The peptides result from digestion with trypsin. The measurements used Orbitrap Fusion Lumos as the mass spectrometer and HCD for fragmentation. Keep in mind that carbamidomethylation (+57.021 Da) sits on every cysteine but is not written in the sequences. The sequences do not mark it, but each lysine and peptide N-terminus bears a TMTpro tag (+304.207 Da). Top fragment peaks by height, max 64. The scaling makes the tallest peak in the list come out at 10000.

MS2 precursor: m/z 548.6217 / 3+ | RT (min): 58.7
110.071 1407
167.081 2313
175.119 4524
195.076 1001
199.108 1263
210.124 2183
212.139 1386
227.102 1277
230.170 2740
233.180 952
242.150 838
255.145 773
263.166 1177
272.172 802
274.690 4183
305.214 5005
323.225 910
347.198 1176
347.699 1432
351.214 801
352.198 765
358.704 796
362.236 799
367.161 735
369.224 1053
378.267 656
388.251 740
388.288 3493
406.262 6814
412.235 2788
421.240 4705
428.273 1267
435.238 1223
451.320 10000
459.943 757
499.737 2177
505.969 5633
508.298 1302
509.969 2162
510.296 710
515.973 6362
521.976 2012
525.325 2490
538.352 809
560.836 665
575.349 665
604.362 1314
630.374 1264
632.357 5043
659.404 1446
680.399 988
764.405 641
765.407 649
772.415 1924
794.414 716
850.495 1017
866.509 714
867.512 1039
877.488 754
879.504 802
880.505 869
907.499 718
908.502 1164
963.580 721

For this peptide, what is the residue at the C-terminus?
Lysine [K].

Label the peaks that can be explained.
451.32 y1 +K, 274.69 y2(2+) +P, 406.26 b1 +T, 632.36 b3 +PE, 659.40 y3-H2O, 772.42 b5-H3PO4, 378.27 a1, 604.36 a3, 515.97 prec-H3PO4(3+), 305.21 whole tag

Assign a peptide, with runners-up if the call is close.
TPEAS[Phospho]PEPK, probability 99%

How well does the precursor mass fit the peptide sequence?
The theoretical m/z is 548.6228, which gives an error of -1.9 ppm.

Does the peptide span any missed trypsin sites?
No, none.